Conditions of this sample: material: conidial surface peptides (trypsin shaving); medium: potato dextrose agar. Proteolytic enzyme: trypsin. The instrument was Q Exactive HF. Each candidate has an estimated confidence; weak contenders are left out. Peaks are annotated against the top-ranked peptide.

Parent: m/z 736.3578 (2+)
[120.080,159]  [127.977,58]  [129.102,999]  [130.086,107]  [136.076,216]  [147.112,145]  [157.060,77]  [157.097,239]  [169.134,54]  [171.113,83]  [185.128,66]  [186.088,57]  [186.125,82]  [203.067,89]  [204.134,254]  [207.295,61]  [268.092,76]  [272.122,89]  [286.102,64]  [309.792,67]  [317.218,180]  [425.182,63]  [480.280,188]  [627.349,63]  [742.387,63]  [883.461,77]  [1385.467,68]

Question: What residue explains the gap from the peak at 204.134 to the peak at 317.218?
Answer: For a gap of 113.084, the match is leucine or isoleucine (L/I), with residue mass 113.084.

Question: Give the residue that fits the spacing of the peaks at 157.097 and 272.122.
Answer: Subtraction gives 115.025, which matches the residue mass of aspartate (D) (115.027).

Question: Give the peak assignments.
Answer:
ion	m/z
imm(F)	120.080
a_2	129.102
y_1-NH3	130.086
imm(Y)	136.076
y_1	147.112
b_2	157.097
int LG	171.113
int AN	186.088
y_2-H2O	186.125
int DS	203.067
y_2	204.134
b_3	272.122
y_3	317.218
int NFY	425.182
y_4	480.280
y_5	627.349
y_8	883.461

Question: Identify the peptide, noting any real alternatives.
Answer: GVDSTEAANFYLGK
Confidence: secure
Other possibilities: nothing close

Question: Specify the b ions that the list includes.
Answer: b2 and b3.

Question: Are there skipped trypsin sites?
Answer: No missed sites.